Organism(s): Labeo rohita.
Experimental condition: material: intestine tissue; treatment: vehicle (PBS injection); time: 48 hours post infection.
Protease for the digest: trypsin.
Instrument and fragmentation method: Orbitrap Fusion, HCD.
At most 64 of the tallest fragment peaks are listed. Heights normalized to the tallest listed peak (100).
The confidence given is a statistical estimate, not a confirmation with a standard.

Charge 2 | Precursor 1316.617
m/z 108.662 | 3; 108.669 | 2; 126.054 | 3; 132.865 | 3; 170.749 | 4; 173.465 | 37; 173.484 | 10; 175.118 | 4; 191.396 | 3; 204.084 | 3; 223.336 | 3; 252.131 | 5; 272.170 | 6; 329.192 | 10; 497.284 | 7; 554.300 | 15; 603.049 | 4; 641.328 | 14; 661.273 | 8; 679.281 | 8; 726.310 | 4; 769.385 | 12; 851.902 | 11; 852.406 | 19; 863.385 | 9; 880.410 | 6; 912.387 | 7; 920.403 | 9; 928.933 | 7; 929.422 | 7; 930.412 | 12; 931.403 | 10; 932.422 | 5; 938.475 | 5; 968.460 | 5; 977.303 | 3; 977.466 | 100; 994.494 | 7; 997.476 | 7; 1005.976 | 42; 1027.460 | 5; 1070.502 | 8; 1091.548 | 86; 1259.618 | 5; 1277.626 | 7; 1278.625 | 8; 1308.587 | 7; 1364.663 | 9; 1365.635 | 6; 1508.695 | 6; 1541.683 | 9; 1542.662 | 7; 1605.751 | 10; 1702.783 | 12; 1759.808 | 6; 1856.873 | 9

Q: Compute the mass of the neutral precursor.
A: Computed: 2631.219 Da. Method: (m/z − 1.00728) × 2.

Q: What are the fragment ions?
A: y1 175.118; y2 272.170; y3 329.192; y5 497.284; y6 554.300; y7 641.328; y9 769.385; y12 994.494; y13 1091.548; y15 1277.626; y16 1364.663; y18 1508.695; y19 1605.751; y20 1702.783; y20²⁺ 851.902; y21 1759.808; y21²⁺ 880.410; y22 1856.873; y22²⁺ 928.933; y23²⁺ 977.466; y24²⁺ 1005.976; b7 679.281; b10 930.412; b11 1027.460; b17 1541.683; y15-H2O 1259.618; y23-H2O²⁺ 968.460; y24-NH3²⁺ 997.476; b7-H2O 661.273; b10-H2O 912.387; internal-GPP 252.131; y20²⁺ isotope 852.406; y15 isotope 1278.625

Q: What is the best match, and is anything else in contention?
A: GFTGMQGPPGPPGSSGEPGPAGASGPAGPR [99%]

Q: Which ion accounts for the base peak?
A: The peak at m/z 977.466 is y23²⁺: the last 23 residues (PPGPPGSSGEPGPAGASGPAGPR), charge 2+.

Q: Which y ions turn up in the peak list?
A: y1, y2, y3, y5, y6, y7, y9, y12, y13, y15, y16, y18, y19, y20, y21, y22, y23 and y24.

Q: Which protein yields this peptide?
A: Collagen alpha-1(I) chain-like protein (ROHU_005958, A0A498N8X6), residues 1123 to 1152; the same sequence is also encoded elsewhere (other genes: 1).